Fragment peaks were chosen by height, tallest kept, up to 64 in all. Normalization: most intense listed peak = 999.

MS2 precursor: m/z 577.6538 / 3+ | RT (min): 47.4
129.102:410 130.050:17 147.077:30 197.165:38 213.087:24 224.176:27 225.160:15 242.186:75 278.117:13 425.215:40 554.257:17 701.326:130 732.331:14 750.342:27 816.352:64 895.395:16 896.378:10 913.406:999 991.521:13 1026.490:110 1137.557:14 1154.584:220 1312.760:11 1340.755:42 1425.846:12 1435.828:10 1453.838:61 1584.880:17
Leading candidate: KPVSKMRMATPLLMQ
Confidence: low
Peaks accounted for: 147.077 y1; 278.117 y2; 1340.755 b12; 1453.838 b13; 1584.880 b14; 130.050 y1-NH3; 1435.828 b13-H2O; 1312.760 a12; 1425.846 a13
Probably mixed in: KLPDFESRY (2+), giving 242.186 b2; 425.215 y3; 554.257 y4; 701.326 y5; 816.352 y6; 913.406 y7; 1026.490 y8

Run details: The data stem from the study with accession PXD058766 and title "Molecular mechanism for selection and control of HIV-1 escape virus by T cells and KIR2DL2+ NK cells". The study's record names Homo sapiens and Human immunodeficiency virus 1. HLA class I-peptide complexes immunoprecipitated with W6/32 from infected cells, acid-eluted, RP-HPLC pre-fractionated into odd/even pools; nanoLC C18 60 min gradient, Q Exactive HF-X DDA, HCD. These are peptides measured without any protease digest.